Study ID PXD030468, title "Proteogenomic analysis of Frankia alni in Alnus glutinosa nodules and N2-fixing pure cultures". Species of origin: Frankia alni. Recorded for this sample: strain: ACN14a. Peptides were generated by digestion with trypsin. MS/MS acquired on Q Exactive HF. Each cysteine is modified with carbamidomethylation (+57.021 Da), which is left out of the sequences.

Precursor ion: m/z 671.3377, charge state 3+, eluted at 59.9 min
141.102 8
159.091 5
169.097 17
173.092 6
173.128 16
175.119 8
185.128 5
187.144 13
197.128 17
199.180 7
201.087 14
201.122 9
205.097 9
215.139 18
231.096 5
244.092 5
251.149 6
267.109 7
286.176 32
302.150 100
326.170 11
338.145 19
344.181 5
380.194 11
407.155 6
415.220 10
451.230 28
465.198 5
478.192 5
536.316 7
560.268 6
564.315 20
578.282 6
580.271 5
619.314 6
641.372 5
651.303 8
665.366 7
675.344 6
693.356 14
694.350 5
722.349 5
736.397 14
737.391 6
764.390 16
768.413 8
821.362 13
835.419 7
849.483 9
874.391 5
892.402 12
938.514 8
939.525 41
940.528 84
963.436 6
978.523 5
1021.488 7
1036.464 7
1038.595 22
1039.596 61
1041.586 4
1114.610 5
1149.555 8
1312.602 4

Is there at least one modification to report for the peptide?
None.

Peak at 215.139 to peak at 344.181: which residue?
The difference is 129.042, which corresponds to glutamate (E), residue mass 129.043.

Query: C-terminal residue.
Valine (V)

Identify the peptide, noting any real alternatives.
ITEAYGADAAAEIAEHLPAV, 99%

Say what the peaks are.
286.18 y(3), 536.32 y(5), 665.37 y(6), 736.40 y(7), 849.48 y(8), 978.52 y(9), 215.14 b(2), 344.18 b(3), 415.22 b(4), 578.28 b(5), 821.36 b(8), 892.40 b(9), 963.44 b(10), 197.13 b(2)-H2O, 326.17 b(3)-H2O, 560.27 b(5)-H2O, 874.39 b(9)-H2O, 187.14 a(2), 244.09 int. GAD, 338.15 int. AEH, 380.19 int. EHL, 407.16 int. YGAD, 451.23 int. IAEH, 465.20 int. TEAY

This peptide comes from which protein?
Adenosine kinase (adoK, Q0RFH7), residues 314 to 333.

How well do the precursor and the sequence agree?
That is an error of +0.7 ppm, since the calculated m/z is 671.3372.

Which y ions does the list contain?
y3, y5, y6, y7, y8 and y9.